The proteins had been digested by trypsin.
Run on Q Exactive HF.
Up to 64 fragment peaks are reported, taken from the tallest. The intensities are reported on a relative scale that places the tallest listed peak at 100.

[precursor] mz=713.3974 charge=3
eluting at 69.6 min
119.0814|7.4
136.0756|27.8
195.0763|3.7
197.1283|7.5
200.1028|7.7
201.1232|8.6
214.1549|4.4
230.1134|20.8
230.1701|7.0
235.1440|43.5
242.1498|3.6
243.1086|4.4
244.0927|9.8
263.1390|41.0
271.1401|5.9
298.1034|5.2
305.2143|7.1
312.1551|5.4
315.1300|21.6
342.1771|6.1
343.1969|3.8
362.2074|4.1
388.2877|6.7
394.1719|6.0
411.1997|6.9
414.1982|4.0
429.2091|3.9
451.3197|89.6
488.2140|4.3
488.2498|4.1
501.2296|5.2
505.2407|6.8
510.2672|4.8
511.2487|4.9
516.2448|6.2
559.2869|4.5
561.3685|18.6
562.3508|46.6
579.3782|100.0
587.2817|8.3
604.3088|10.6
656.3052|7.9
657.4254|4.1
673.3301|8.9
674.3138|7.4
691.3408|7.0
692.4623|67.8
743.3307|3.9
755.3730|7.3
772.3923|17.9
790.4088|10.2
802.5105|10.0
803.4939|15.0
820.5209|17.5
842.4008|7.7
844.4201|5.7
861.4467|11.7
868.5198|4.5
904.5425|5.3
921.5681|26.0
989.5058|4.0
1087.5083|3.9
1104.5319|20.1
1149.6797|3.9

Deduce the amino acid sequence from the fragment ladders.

The precursor ion at m/z 713.3974 carries charge 3+, so its neutral mass is 2137.170 Da.

The y series is read from the C-terminus and starts from water plus a proton (19.018):
y1 451.3197: +432.3019 = K(+304.21)
y2 579.3782: +128.0585 = Q
y3 692.4623: +113.0841 = L/I
y4 820.5209: +128.0586 = Q
y5 921.5681: +101.0472 = T
y7 1149.6797: +228.1116 = possibly D + L/I, or E + V, or M + P (order not shown)
Subtract the last y ion from the whole peptide (MH+): 988.50 = an unread stretch

b series, N-terminal end first, starting from the mass of a proton (1.007):
b2 263.1390: +262.1317 = possibly V + Y (order not shown)
b3 362.2074: +99.0684 = V
b 604.3088: +242.1014 = possibly N + Q (order not shown)
b 691.3408: +87.0320 = S
b 790.4088: +99.0680 = V
b 861.4467: +71.0379 = A
b 989.5058: +128.0591 = Q
b 1104.5319: +115.0261 = D

The complement of y 921.5681 lies 113.08 from b 1104.5319: L/I

Reading, N- to C-terminus: [gap 262.1317]V[gap 242.1014]SVAQDLTQLQK[TMTpro] (unresolved stretches are given as masses). L is written for L/I.

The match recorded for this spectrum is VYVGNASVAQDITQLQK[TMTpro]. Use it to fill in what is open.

262.1317 Da is VY, whose residues add up to 262.132.
242.1014 Da is GNA, whose residues add up to 242.102.
Whole peptide: calculated 2137.170 Da, measured 2137.170.

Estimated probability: 0.99
What each peak is:
  136.0756 Imm-Y
  200.1028 int. AQ
  214.1549 int. QL-CO
  230.1134 int. TQ
  235.1440 a2
  242.1498 int. QL
  243.1086 int. GNA
  244.0927 int. QD
  263.1390 b2
  271.1401 int. VGN
  305.2143 intact tag
  315.1300 int. AQD
  342.1771 int. VGNA
  343.1969 int. ITQ
  362.2074 b3
  414.1982 int. VAQD
  451.3197 y1
  516.2448 b5-NH3
  561.3685 y2-H2O
  562.3508 y2-NH3
  579.3782 y2
  587.2817 b6-NH3
  604.3088 b6
  673.3301 b7-H2O
  674.3138 b7-NH3
  691.3408 b7
  692.4623 y3
  772.3923 b8-H2O
  790.4088 b8
  802.5105 y4-H2O
  803.4939 y4-NH3
  820.5209 y4
  844.4201 b9-NH3
  861.4467 b9
  904.5425 y5-NH3
  921.5681 y5
  989.5058 b10
  1087.5083 b11-NH3
  1104.5319 b11
  1149.6797 y7